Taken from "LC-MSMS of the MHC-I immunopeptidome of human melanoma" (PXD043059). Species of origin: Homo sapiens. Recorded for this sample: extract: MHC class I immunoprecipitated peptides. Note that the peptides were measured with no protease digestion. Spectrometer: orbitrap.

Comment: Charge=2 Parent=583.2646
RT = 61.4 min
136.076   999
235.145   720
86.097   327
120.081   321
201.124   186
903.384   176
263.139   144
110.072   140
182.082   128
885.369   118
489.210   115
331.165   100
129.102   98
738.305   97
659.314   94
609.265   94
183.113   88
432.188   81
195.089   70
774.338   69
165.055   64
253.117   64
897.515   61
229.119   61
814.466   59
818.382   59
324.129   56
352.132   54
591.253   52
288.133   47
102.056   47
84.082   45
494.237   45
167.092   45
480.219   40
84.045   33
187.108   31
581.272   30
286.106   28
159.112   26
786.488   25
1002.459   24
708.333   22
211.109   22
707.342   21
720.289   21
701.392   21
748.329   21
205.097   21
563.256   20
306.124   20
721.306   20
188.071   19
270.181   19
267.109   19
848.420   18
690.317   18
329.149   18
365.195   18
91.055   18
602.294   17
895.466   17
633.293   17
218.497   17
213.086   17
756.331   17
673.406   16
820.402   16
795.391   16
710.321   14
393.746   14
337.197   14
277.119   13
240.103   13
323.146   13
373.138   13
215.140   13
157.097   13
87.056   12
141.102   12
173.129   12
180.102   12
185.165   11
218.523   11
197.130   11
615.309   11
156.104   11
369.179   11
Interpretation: YVEDGIGHEF
Estimated confidence: 99%
Modifications: none | Monoisotopic mass: 1164.5088 Da | Bonds covered: 7 of 9 | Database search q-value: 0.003 | Organism: Homo sapiens | Observed mass: 1164.515 Da
Peak labels: imm(Y) = 136.076; a2 = 235.145; imm(L/I) = 86.097; imm(F) = 120.081; VE-CO internal = 201.124; y8 = 903.384; b2 = 263.139; imm(H) = 110.072; y8-H2O = 885.369; y4 = 489.210; y6 = 659.314; y3 = 432.188; GH internal = 195.089; y7 = 774.338; VE internal = 229.119; GHE internal = 324.129; imm(E) = 102.056; GH-CO internal = 167.092; imm(E-H2O) = 84.045; y9 = 1002.459; VE-H2O internal = 211.109; HE internal = 267.109; GIGH internal = 365.195; y5 = 602.294; y7-H2O = 756.331; y2-H2O = 277.119